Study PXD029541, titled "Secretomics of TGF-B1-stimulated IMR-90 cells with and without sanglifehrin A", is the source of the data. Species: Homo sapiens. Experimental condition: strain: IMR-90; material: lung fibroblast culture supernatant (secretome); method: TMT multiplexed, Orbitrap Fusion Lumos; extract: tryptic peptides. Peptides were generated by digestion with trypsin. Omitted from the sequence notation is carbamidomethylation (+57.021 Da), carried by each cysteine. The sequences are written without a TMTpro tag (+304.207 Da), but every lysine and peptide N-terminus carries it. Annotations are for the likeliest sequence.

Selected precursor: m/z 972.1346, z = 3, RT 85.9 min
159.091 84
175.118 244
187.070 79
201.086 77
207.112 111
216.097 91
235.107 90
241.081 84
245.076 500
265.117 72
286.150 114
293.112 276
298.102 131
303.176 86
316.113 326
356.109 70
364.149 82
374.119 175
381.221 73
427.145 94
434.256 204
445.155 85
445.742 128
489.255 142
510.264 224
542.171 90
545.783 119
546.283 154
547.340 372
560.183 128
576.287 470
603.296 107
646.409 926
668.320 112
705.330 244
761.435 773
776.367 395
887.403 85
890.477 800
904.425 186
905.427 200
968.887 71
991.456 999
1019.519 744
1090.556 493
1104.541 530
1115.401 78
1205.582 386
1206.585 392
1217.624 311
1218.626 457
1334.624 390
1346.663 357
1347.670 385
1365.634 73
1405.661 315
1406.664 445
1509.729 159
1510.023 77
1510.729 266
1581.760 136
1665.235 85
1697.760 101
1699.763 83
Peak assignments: 175.118 is y1 +R, 303.176 is y2 +Q, 489.255 is y3 +W, 576.287 is y4 +S, 705.330 is y5 +E, 776.367 is y6 +A, 904.425 is y7 +Q, 991.456 is y8 +S, 1104.541 is y9 +L, 1217.624 is y10 +L, 1346.663 is y11 +E, 1509.729 is y12 +Y, 434.256 is b1 +E, 547.340 is b2 +L, 646.409 is b3 +V, 761.435 is b4 +D, 890.477 is b5 +E, 1019.519 is b6 +E, 1090.556 is b7 +A, 1205.582 is b8 +D, 1334.624 is b9 +E, 1405.661 is b10 +A, 1697.760 is b12 +YE, 286.150 is y2-NH3, 887.403 is y7-NH3, 187.070 is AD internal, 201.086 is EA internal, 207.112 is AY-CO internal, 216.097 is SQ internal, 235.107 is AY internal, 245.076 is DE internal, 265.117 is YE-CO internal, 293.112 is YE internal, 298.102 is EAD-H2O internal, 316.113 is EAD internal, 356.109 is DEE-H2O internal, 364.149 is EAY internal, 374.119 is DEE internal, 445.155 is DEEA internal, 159.091 is immonium W, 905.427 is y7 isotope, 1206.585 is b8 isotope, 1218.626 is y10 isotope, 1347.670 is y11 isotope, 1406.664 is b10 isotope, 1510.729 is y12 isotope
Best hit: ELVDEEADEAYELLSQAESWQR (confidence 99%)
Modified residues: only the fixed ones; Formula: C120[13C]7H193N29[15N]2O47; Error: -0.7 ppm; Matched intensity: 88%; Source protein: Laminin subunit alpha-4 (LAMA4, Q16363); Species: Homo sapiens